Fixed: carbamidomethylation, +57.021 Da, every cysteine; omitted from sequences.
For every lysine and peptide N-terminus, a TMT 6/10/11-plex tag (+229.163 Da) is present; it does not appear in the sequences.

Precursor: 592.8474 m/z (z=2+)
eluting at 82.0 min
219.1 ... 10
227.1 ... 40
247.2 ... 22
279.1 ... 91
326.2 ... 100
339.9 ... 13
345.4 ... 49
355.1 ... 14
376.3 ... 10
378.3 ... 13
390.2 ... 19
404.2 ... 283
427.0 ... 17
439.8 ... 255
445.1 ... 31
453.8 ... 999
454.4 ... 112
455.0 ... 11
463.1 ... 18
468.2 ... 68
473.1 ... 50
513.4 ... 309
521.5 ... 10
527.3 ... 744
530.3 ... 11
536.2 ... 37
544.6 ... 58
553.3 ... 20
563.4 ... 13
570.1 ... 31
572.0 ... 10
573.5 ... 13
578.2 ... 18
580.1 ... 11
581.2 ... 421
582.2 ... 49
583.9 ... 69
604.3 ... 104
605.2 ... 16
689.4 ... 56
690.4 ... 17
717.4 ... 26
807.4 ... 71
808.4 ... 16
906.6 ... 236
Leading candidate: THLPEVFL
Posterior probability: 0.99
Elemental formula: C54[13C]4H90N11[15N]O14
Monoisotopic mass: 1183.6804 Da
Observed mass: 1183.680 Da
Peptide ends: one end was not made by the enzyme
Order taken from the database: T1-H2, P4-E5
Annotation: 279.1 y(2), 404.2 b(5)²⁺, 453.8 b(6)²⁺, 468.2 b(2), 527.3 b(7)²⁺, 581.2 b(3), 582.2 b(3) isotope, 583.9 p-H2O²⁺, 604.3 y(5), 605.2 y(5) isotope, 717.4 y(6), 807.4 b(5), 808.4 b(5) isotope, 906.6 b(6)

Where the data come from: Organism: Homo sapiens. The sample: material: bronchoalveolar lavage fluid supernatant; mixed groups: active TB pretreatment and end of treatment in one TMT set; extract: albumin and IgG depleted, C18 StageTip fractionated peptides; fraction: fraction 5. The enzyme used for digestion was trypsin. Acquisition: CID on Orbitrap Fusion Lumos. Fragment m/z values are accurate only to about 0.5.